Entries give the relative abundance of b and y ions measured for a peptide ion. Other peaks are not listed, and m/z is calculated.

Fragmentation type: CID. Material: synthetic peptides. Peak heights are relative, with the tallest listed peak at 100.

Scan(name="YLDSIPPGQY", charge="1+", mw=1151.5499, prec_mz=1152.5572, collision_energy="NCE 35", mz=np.array([367.161,392.182,464.214,479.214,561.267,592.298,674.351,689.350,761.383,786.403,843.425,876.410,971.483,989.494]), intensity=np.array([1,1,3,1,100,1,1,1,1,1,1,1,8,1]), label=["y3+","b3+","y4+","b4+","y5+","b5+","y6+","b6+","y7+","b7+","b8+","y8+","b9+","y9+"])

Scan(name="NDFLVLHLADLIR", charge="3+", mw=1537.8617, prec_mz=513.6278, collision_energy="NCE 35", mz=np.array([175.119,201.147,230.077,258.661,288.203,294.179,350.721,377.146,401.287,419.251,420.224,475.793,476.766,490.230,516.314,525.327,569.798,581.869,587.351,589.298,626.340,682.882,700.435,702.382,712.917,837.494,839.441,950.578,952.525,1023.562,1049.647,1138.589,1251.673]), intensity=np.array([2,1,20,1,2,1,3,25,7,16,4,29,18,12,1,41,2,100,7,5,1,1,6,2,21,1,2,1,1,1,1,1,1]), label=["y1+","y3++","b2+","y4++","y2+","y5++","y6++","b3+","y3+","y7++","b7++","y8++","b8++","b4+","y4+","y9++","b10++","y10++","y5+","b5+","b11++","b12++","y6+","b6+","y12++","y7+","b7+","y8+","b8+","b9+","y9+","b10+","b11+"])

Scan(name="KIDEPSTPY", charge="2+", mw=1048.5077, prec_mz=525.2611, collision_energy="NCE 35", mz=np.array([182.081,242.186,279.134,292.158,357.213,380.182,386.198,434.724,467.214,486.256,564.266,583.309,670.341,693.309,771.388,808.336,868.441,921.420]), intensity=np.array([1,1,81,1,2,5,1,7,1,26,27,1,5,2,100,1,1,1]), label=["y1+","b2+","y2+","b5++","b3+","y3+","b7++","b8++","y4+","b4+","y5+","b5+","b6+","y6+","b7+","y7+","b8+","y8+"])

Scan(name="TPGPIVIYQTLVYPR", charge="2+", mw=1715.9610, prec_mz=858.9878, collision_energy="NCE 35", mz=np.array([256.129,272.172,353.182,435.235,466.266,520.282,534.303,565.334,626.358,647.388,678.419,731.427,748.435,759.938,808.464,841.482,876.494,969.540,1039.557,1070.588,1152.641,1183.672,1251.710,1282.741,1364.794,1445.804,1461.846,1518.868,1542.857]), intensity=np.array([1,12,2,56,4,3,24,13,1,19,13,6,29,11,42,56,31,8,100,5,96,7,41,22,3,8,7,14,1]), label=["b3+","y2+","b4+","y3+","b5+","y8++","y4+","b6+","y10++","y5+","b7+","y12++","y6+","y13++","y14++","b8+","y7+","b9+","y8+","b10+","y9+","b11+","y10+","b12+","y11+","b13+","y12+","y13+","b14+"])